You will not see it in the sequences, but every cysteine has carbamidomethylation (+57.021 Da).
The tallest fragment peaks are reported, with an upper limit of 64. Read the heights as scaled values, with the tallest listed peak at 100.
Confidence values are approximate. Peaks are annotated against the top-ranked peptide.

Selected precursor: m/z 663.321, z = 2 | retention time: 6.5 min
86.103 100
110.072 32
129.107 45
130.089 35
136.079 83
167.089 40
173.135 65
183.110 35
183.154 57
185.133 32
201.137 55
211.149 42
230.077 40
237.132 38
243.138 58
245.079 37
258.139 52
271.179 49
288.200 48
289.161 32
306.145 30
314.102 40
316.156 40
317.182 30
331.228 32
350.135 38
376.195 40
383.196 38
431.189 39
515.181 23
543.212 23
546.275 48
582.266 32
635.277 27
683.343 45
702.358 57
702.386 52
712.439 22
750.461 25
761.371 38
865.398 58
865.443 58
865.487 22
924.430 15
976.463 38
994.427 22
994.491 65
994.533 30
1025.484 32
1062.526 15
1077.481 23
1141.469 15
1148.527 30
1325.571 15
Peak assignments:
- y2, 288.200
- y4, 546.275
- y6, 702.386
- y7, 865.443
- y8, 994.491
- b2, 185.133
- y2-NH3, 271.179
- y8-H2O, 976.463
Match: LAM[Oxidation]EYGVEELR
P(correct): 99%
Other possibilities: -
Modified residues: oxidation on M3 | Calculated mass: 1324.6333 Da | Matched intensity: 18% | Protein match: Methionine--tRNA ligase (metG, A0A1A9HCL5) | Location: 315-325 | Neutral mass: 1324.627 Da | Residues the ladder does not order: L1-A2, G6-V7, L10-R11

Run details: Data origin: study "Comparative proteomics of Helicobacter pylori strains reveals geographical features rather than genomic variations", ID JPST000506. Conditions of this sample: organism: Helicobacter pylori. Enzymatic digestion was performed using trypsin.